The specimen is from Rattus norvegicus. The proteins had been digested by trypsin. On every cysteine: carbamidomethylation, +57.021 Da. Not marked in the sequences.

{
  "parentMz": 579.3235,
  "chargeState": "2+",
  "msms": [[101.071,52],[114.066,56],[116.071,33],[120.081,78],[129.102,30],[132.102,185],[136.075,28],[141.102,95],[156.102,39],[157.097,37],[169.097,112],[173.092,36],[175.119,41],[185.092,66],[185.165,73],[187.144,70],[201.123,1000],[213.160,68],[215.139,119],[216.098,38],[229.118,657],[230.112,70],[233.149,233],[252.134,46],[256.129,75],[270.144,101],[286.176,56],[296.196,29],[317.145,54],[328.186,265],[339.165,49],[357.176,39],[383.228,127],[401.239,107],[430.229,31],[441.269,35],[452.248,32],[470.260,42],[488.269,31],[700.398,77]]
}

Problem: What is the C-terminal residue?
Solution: Leucine or isoleucine, symbol L/I.

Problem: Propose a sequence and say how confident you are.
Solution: DIVLTQSPATL [0.99]

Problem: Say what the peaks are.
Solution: 201.123 = a2, 229.118 = b2, 328.186 = b3, 233.149 = y2, 132.102 = y1, 383.228 = y4-18, 215.139 = y2-18, 169.097 = int(PA), 401.239 = y4, 270.144 = int(PAT), 141.102 = int(PA-28), 256.129 = int(SPA), 185.165 = int(IV-28), 230.112 = int(TQ), 213.160 = int(IV), 185.092 = int(SP), 286.176 = y3-18, 317.145 = int(TQS), 101.071 = Q immonium, 252.134 = int(PAT-18), 470.260 = y5-18, 357.176 = int(SPAT), 216.098 = int(QS), 157.097 = int(SP-28), 173.092 = int(AT), 441.269 = b4, 430.229 = int(LTQS), 488.269 = y5

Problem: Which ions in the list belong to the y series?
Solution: y1, y2, y4 and y5.